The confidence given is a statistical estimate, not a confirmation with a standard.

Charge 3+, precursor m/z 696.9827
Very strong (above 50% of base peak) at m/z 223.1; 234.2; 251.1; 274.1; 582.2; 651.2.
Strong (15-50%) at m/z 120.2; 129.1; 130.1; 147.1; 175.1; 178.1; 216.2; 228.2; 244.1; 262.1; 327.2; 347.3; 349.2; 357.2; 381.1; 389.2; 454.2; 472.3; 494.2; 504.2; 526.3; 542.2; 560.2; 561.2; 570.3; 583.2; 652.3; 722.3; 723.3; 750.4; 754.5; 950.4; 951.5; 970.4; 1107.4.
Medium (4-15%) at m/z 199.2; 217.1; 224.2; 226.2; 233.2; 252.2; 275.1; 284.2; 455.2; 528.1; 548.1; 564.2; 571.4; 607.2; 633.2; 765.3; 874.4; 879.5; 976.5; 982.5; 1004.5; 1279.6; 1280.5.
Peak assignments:
ion	m/z
y(1)	147.1
y(2)	234.2
y(3)	349.2
y(3)²⁺	175.1
y(5)	560.2
y(8)	970.4
y(9)	1107.4
y(16)²⁺	976.5
y(16)³⁺	651.2
b(2)	251.1
b(4)	494.2
b(6)	722.3
b(8)	982.5
b(10)	1279.6
b(12)²⁺	765.3
y(1)-H2O	129.1
y(5)-H2O	542.2
b(2)-H2O	233.2
b(3)-H2O	347.3
a(2)	223.1
imm(F)	120.2
y(5) iso1	561.2
b(10) iso1	1280.5
Sequences that fit:
1. HLNEIDLFHC(cam)IDPNDSK with a sodium ion in place of a proton (+21.982 Da) (unlocalised) - high
From protein: Prostaglandin E synthase 3 (PTGES3, Q15185)
Location: 49-65

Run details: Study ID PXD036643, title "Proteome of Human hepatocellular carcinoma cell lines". Sample from Homo sapiens. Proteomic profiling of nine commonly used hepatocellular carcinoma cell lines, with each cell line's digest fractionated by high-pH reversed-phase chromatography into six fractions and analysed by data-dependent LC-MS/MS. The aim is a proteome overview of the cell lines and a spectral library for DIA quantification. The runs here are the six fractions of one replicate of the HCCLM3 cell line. Digest: trypsin. Measured on Q Exactive HF (HCD). MS2 resolution: low (0.5 m/z tolerance).